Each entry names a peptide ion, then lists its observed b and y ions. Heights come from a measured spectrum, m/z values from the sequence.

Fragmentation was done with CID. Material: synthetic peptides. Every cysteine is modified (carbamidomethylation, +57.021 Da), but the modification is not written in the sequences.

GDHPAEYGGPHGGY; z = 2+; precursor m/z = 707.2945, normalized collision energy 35
310.115:260 (b3)|407.167:10 (b4)|433.183:40 (y4)|468.696:30 (y9²⁺)
478.204:40 (b5)|530.236:60 (y5)|552.741:200 (y11²⁺)|559.736:220 (b11²⁺)
587.257:70 (y6)|588.247:230 (b12²⁺)|607.247:280 (b6)|616.758:230 (b13²⁺)
621.270:500 (y12²⁺)|644.279:190 (y7)|678.784:20 (y13²⁺)|770.310:120 (b7)
807.342:250 (y8)|827.332:70 (b8)|884.353:90 (b9)|936.385:110 (y9)
981.406:30 (b10)|1007.422:130 (y10)|1104.474:999 (y11)|1118.465:30 (b11)

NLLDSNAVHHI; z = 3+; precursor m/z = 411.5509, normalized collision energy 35
132.102:20 (y1)|228.134:130 (b2)|269.161:20 (y2)|341.218:30 (b3)
345.688:80 (y6²⁺)|389.204:80 (y7²⁺)|406.220:10 (y3)|446.717:210 (y8²⁺)
456.245:30 (b4)|503.259:999 (y9²⁺)|505.288:20 (y4)|543.277:10 (b5)
551.275:50 (b10²⁺)|559.801:40 (y10²⁺)|690.368:10 (y6)

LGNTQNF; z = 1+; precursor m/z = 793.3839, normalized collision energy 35
280.129:71 (y2)|285.156:36 (b3)|386.203:107 (b4)|408.188:238 (y3)
509.235:166 (y4)|514.262:595 (b5)|623.278:131 (y5)|628.305:999 (b6)
680.300:95 (y6)

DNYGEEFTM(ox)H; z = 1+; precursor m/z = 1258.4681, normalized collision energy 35
404.160:80 (y3)|551.228:170 (y4)|579.205:20 (b5)|680.271:190 (y5)
708.247:60 (b6)|809.313:50 (y6)|855.316:90 (b7)|866.335:220 (y7)
956.363:170 (b8)|1029.398:290 (y8)|1103.399:230 (b9)|1143.441:999 (y9)

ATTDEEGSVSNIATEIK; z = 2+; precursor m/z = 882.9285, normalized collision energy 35
260.197:40 (y2)|389.239:90 (y3)|490.287:270 (y4)|518.209:60 (b5)
559.806:10 (y11²⁺)|561.324:470 (y5)|624.328:20 (y12²⁺)|647.252:150 (b6)
674.408:160 (y6)|704.273:50 (b7)|746.362:40 (y14²⁺)|788.451:729 (y7)
791.305:160 (b8)|796.886:190 (y15²⁺)|847.410:50 (y16²⁺)|875.483:999 (y8)
890.374:40 (b9)|974.552:460 (y9)|977.406:220 (b10)|1061.584:240 (y10)
1091.449:70 (b11)|1118.605:719 (y11)|1204.533:330 (b12)|1247.648:290 (y12)
1275.570:150 (b13)|1376.690:180 (y13)|1491.717:30 (y14)|1505.660:100 (b15)
1592.765:10 (y15)|1618.744:150 (b16)

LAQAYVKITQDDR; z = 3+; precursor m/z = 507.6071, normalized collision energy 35
175.119:30 (y1)|185.128:100 (b2)|290.146:90 (y2)|313.187:90 (b3)
317.643:40 (y5²⁺)|374.185:50 (y6²⁺)|384.224:100 (b4)|387.729:20 (b7²⁺)
405.173:40 (y3)|438.233:100 (y7²⁺)|444.271:40 (b8²⁺)|487.767:270 (y8²⁺)
494.795:200 (b9²⁺)|533.231:70 (y4)|547.287:50 (b5)|558.824:20 (b10²⁺)
569.299:300 (y9²⁺)|604.817:729 (y10²⁺)|616.338:60 (b11²⁺)|634.279:50 (y5)
646.356:50 (b6)|668.846:999 (y11²⁺)|673.851:60 (b12²⁺)|704.365:320 (y12²⁺)
747.363:30 (y6)|774.451:20 (b7)

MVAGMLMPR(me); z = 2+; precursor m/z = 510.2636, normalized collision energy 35
189.135:50 (y1)|231.116:260 (b2)|286.187:230 (y2)|302.153:509 (b3)
331.180:20 (y5²⁺)|359.175:50 (b4)|395.209:110 (y7²⁺)|417.228:430 (y3)
444.743:70 (y8²⁺)|490.215:250 (b5)|530.312:440 (y4)|603.299:280 (b6)
661.352:110 (y5)|718.374:400 (y6)|734.340:190 (b7)|789.411:999 (y7)
831.393:30 (b8)|888.479:40 (y8)

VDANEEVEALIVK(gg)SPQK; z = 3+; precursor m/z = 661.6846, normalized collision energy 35
215.103:180 (b2)|275.171:20 (y2)|286.140:60 (b3)|351.201:50 (y5²⁺)
372.224:160 (y3)|400.183:20 (b4)|400.735:180 (y6²⁺)|457.277:190 (y7²⁺)
459.256:789 (y4)|513.819:60 (y8²⁺)|529.225:80 (b5)|549.338:60 (y9²⁺)
613.859:120 (y10²⁺)|701.394:659 (y5)|727.914:400 (y12²⁺)|757.336:40 (b7)
762.899:70 (b13²⁺)|792.436:240 (y13²⁺)|800.462:729 (y6)|806.415:40 (b14²⁺)
849.457:330 (y14²⁺)|854.941:100 (b15²⁺)|884.976:999 (y15²⁺)|913.547:290 (y7)
918.971:40 (b16²⁺)|942.489:859 (y16²⁺)|957.416:200 (b9)|1026.631:50 (y8)
1070.500:300 (b10)|1097.668:30 (y9)|1183.584:160 (b11)|1226.710:10 (y10)
1282.652:20 (b12)

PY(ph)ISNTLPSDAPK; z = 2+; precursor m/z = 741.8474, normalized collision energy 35
244.166:70 (y2)|315.203:100 (y3)|341.090:300 (b2)|430.230:20 (y4)
454.174:290 (b3)|517.262:30 (y5)|541.206:80 (b4)|614.314:999 (y6)
655.249:100 (b5)|693.321:20 (y12²⁺)|727.398:190 (y7)|756.296:30 (b6)
828.446:150 (y8)|869.380:170 (b7)|942.489:120 (y9)|1029.521:320 (y10)
1142.605:240 (y11)|1168.492:140 (b10)|1239.529:70 (b11)|1385.635:20 (y12)

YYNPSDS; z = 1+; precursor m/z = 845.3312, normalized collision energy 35
308.109:20 (y3)|327.134:50 (b2)|405.162:999 (y4)|441.177:230 (b3)
519.205:440 (y5)|538.230:10 (b4)|625.262:80 (b5)|682.268:20 (y6)
740.289:529 (b6)

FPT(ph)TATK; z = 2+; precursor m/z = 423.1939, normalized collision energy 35
147.113:182 (y1)|245.128:787 (b2)|248.160:333 (y2)|301.133:182 (y5²⁺)
319.198:121 (y3)|527.190:61 (b4)|598.227:91 (b5)|601.259:817 (y5)
698.312:999 (y6)|699.275:333 (b6)

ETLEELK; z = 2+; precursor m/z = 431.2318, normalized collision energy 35
147.113:220 (y1)|231.098:50 (b2)|259.645:70 (y4²⁺)|260.197:559 (y2)
316.187:140 (y5²⁺)|344.182:60 (b3)|389.239:999 (y3)|518.282:629 (y4)
602.267:50 (b5)|631.366:120 (y5)|715.351:40 (b6)|732.414:50 (y6)

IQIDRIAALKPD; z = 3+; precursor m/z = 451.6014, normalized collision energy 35
134.045:20 (y1)|231.098:50 (y2)|242.150:190 (b2)|272.160:20 (y5²⁺)
307.679:10 (y6²⁺)|313.685:30 (b5²⁺)|355.234:40 (b3)|359.193:70 (y3)
364.221:30 (y7²⁺)|370.227:100 (b6²⁺)|405.745:140 (b7²⁺)|441.264:50 (b8²⁺)
442.272:430 (y8²⁺)|470.261:20 (b4)|472.277:30 (y4)|499.785:190 (y9²⁺)
543.314:100 (y5)|556.327:999 (y10²⁺)|561.853:40 (b10²⁺)|610.380:200 (b11²⁺)
614.351:60 (y6)|620.356:360 (y11²⁺)|626.362:40 (b5)|739.446:20 (b6)
881.520:30 (b8)